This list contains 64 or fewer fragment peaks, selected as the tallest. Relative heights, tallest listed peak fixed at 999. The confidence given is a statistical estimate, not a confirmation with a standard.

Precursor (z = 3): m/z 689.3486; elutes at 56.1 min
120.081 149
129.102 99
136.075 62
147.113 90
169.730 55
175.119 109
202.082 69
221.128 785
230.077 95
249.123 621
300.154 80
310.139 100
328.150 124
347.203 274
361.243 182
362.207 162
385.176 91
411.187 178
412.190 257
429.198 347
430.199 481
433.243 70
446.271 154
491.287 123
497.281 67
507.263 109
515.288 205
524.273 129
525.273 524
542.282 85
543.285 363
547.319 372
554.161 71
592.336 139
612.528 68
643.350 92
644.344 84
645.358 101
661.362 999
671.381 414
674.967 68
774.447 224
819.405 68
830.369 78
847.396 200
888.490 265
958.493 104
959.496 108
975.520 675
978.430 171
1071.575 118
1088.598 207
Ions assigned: 175.12 -> y1 +R, 347.20 -> y3 +AT, 446.27 -> y4 +V, 547.32 -> y5 +T, 661.36 -> y6 +N, 774.45 -> y7 +I, 888.49 -> y8 +N, 975.52 -> y9 +S, 1088.60 -> y10 +L, 249.12 -> b2 +TF, 362.21 -> b3 +L, 433.24 -> b4 +A, 847.40 -> b8, 978.43 -> b9 +M, 643.35 -> y6-H2O, 958.49 -> y9-NH3, 1071.58 -> y10-NH3, 830.37 -> b8-NH3, 221.13 -> a2, 202.08 -> internal-SN, 230.08 -> internal-DN, 120.08 -> imm(F), 959.50 -> y9-NH3 13C
Candidate: TFLAGQDNMLSNINTVATR (very high)
Modifications: none
Elemental formula: C87H144N26O30S
Precursor mass error: -1.1 ppm
Explained intensity: 56%
Bonds covered: 13 of 18

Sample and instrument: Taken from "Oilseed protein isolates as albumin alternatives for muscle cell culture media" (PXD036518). Alkaline extraction (pH 12.5), acid precipitation (pH 4.5), resolubilization at pH 7.2, 3 kDa ultrafiltration; DTT/IAA, S-trap trypsin digestion; nanoLC C18 100-min gradient, Orbitrap Exploris 480 DDA. Experimental condition: organism: Brassica napus; material: rapeseed protein isolate; extract: alkaline extraction, acid precipitation, soluble at pH 7.2, ultrafiltration 3 kDa. Digestion: trypsin. MS2 spectra: HCD, acquired on Orbitrap Exploris 480.